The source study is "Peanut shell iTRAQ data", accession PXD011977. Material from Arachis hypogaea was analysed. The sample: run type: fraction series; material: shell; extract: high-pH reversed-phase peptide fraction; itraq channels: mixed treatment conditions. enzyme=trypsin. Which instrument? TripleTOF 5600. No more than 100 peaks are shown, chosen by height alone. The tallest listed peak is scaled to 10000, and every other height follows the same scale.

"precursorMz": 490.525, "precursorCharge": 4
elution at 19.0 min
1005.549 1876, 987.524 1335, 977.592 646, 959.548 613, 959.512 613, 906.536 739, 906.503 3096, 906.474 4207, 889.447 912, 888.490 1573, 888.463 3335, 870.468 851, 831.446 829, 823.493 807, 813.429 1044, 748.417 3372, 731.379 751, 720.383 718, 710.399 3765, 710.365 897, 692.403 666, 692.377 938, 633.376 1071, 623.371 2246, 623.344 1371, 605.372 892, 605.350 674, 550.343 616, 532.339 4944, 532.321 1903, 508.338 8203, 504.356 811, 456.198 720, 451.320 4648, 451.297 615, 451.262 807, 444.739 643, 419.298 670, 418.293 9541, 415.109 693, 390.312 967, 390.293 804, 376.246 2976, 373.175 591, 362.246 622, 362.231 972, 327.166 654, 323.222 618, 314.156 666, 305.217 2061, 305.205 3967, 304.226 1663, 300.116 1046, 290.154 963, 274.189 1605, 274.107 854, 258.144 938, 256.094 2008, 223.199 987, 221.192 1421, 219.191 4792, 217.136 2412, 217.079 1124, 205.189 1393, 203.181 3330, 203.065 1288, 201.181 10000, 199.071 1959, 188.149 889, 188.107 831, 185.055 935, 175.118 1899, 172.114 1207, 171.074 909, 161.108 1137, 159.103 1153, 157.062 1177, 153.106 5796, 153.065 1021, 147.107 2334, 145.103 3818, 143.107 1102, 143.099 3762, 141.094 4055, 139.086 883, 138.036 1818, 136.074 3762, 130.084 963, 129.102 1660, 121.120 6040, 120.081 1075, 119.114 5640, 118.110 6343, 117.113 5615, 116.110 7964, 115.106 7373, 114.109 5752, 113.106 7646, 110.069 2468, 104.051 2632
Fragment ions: M immonium (104.051), reporter (113.106), reporter (114.109), reporter (115.106), reporter (116.110), reporter (117.113), reporter (118.110), reporter (119.114), reporter (121.120), int(TGV) (258.144), b1 (418.293), b1 isotope (419.298), y1 (451.320), y2 (508.338), b2 (532.339), y3-H2O (605.350), y3 (623.371), b3 (633.376), y4-H2O (692.377), y4 (710.399), b4-NH3 (731.379), b4 (748.417), y5 (823.493), b5-H2O (831.446), b6-H2O (888.463), b6-NH3 (889.447), b6 (906.474), b7-H2O (987.524), b7 (1005.549)
Candidate peptides:
1. [iTRAQ8plex]-LNTDTGVMLSDGK[iTRAQ8plex] | 0.99
PTMs: an iTRAQ 8-plex tag on the N-terminus and an iTRAQ 8-plex tag on K13 | Chemical formula: C69[13C]14H143N21[15N]2O28S | Theoretical neutral mass: 1958.0604 Da | Intensity explained: 48% | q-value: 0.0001 | Taxon: Arachis hypogaea | Neutral mass: 1958.071 Da